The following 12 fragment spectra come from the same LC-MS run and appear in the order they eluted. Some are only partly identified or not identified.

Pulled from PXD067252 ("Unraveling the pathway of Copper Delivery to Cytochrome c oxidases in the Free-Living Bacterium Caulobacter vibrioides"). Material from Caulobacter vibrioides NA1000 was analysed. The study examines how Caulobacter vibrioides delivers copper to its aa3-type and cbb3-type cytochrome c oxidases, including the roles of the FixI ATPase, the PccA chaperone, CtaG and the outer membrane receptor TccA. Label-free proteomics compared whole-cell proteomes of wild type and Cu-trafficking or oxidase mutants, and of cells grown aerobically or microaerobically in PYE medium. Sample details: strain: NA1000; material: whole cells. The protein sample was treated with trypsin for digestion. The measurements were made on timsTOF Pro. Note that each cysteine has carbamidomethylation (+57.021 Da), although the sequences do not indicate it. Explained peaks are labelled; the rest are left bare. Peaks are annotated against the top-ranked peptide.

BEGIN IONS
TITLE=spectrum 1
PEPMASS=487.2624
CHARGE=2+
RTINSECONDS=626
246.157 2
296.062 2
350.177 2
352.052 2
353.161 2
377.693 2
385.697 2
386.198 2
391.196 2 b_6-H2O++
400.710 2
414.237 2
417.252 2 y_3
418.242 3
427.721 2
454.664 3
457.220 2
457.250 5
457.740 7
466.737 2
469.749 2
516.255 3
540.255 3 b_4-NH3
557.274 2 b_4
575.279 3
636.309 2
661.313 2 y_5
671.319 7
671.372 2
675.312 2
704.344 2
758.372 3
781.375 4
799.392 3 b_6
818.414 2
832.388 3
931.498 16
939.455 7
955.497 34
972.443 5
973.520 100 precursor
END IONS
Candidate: RREDLER
Estimated probability: 0.90

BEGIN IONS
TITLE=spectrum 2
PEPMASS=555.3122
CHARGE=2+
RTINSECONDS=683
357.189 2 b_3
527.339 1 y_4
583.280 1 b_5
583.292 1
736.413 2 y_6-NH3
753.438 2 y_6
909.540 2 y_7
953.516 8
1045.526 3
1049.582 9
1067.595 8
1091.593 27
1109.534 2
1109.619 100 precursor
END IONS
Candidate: AERPERPVR
Estimated probability: 0.90

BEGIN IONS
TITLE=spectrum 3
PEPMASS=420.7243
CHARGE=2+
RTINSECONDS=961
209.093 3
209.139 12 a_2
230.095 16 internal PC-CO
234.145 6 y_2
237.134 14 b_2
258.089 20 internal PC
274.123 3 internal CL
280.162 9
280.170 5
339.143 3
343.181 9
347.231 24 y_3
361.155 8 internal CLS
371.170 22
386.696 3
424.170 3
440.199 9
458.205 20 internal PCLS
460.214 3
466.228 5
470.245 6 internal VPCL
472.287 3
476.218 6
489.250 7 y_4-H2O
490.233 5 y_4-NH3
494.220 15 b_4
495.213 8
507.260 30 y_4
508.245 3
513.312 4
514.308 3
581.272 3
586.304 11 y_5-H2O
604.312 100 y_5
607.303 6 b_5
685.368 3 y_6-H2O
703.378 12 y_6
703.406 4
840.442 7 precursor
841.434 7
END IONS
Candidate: HVPCLSK
Estimated probability: 0.99

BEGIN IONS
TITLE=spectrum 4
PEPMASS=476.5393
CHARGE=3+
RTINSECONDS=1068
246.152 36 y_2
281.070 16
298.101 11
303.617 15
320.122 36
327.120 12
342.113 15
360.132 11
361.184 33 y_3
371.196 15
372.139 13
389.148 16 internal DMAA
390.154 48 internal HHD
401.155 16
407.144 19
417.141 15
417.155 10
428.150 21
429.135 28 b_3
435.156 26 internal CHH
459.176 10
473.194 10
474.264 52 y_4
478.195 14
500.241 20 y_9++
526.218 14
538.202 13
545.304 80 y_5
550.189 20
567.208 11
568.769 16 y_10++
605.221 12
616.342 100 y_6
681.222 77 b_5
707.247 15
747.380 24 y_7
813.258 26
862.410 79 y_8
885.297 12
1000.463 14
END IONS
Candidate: MCHHDMAAIDAR
Estimated probability: 0.99

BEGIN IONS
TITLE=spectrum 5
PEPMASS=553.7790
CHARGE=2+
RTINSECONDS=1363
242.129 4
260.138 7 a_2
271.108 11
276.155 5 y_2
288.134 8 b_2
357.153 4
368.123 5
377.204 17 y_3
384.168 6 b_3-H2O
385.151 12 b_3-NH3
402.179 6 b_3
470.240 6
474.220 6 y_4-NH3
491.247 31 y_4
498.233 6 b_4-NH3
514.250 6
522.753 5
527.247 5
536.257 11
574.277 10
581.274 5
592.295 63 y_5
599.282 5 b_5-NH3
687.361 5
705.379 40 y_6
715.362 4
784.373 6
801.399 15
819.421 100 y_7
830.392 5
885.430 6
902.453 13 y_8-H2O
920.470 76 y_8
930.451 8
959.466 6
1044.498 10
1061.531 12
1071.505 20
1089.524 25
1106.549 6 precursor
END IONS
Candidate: WTNLTNTEK
Estimated probability: 0.99

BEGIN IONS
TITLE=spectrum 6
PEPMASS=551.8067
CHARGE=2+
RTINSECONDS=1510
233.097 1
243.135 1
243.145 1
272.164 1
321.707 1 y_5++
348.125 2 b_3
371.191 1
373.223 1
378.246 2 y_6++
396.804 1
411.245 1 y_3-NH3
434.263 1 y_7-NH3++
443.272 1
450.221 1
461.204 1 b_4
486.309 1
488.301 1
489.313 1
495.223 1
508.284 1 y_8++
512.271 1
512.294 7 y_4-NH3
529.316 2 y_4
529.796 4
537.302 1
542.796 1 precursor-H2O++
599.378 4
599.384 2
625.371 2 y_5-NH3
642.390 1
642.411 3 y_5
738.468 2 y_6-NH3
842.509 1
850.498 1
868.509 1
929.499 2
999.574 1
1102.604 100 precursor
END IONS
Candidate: SMELITRPR
Estimated probability: 0.99

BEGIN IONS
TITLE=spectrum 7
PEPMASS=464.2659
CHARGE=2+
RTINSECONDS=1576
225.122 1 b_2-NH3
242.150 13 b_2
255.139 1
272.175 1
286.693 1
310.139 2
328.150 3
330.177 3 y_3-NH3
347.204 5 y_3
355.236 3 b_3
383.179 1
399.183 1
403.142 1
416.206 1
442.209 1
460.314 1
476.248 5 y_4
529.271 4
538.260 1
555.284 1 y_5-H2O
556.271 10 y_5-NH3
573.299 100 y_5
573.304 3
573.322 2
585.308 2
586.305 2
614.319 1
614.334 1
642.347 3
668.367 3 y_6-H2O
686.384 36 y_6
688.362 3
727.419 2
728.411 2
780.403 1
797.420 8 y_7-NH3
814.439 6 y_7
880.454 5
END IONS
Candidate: LQIPEATR
Estimated probability: 0.45
Runners-up: LQIPETAR 0.45
The fragments do not clearly separate these candidates.

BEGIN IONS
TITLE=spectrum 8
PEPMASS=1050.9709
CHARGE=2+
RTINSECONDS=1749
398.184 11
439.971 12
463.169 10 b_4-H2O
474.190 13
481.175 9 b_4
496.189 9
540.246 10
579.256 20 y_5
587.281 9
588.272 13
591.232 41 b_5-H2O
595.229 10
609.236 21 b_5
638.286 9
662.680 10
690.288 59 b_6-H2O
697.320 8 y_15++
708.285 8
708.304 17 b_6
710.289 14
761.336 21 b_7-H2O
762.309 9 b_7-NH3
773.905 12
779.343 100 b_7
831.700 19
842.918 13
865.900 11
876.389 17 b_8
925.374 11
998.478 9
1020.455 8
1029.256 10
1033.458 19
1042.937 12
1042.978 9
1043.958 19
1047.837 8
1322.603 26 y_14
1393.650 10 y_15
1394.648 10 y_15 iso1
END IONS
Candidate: EFM[+15.9949]GQVAPAASASSTASDMAR
Estimated probability: 0.90

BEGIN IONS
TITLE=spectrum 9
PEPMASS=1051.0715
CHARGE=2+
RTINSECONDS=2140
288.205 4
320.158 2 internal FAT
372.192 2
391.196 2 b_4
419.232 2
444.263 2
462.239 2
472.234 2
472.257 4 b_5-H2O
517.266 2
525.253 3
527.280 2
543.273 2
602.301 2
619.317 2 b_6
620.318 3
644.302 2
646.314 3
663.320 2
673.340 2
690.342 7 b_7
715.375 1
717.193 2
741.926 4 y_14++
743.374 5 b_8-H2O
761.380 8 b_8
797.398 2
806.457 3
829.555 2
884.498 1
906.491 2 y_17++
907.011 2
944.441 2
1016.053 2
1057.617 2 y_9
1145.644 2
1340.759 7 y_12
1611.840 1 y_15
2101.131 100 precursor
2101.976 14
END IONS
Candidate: AFATVEAAPVSDDQAVILKR
Estimated probability: 0.90

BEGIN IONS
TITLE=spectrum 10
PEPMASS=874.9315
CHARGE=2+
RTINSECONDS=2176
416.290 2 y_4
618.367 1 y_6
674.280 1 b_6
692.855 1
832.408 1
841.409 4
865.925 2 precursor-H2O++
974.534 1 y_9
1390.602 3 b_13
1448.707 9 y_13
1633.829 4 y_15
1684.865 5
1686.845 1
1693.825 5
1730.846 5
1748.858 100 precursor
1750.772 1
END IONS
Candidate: DGKPM[+15.9949]ETIQDMAGLVK
Estimated probability: 0.90

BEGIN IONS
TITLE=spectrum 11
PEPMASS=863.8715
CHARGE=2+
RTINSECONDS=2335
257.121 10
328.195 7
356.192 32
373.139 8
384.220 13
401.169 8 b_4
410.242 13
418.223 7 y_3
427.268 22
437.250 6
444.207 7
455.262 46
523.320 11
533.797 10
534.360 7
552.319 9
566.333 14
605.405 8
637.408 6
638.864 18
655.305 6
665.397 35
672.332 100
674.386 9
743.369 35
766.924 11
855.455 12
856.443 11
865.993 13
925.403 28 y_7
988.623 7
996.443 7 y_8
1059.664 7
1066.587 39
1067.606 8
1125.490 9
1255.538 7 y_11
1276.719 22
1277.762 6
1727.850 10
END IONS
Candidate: AVDDAMGAACEFAGWR
Estimated probability: 0.90

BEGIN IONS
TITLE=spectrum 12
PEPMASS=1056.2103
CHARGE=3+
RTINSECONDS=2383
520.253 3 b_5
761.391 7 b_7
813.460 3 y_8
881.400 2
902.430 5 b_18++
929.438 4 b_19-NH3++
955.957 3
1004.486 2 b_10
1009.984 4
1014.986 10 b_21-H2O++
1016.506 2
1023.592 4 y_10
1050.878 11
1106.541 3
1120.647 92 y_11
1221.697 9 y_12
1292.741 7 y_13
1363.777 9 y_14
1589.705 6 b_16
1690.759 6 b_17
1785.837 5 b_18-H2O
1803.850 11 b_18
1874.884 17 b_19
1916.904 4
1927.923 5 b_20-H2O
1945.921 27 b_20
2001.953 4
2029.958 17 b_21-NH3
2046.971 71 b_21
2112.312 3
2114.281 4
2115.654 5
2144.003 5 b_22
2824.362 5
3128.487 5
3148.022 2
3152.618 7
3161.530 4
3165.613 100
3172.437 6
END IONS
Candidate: GPHDIQIGGEGGEDQVTIAATPPLALNSGPVR
Estimated probability: 0.90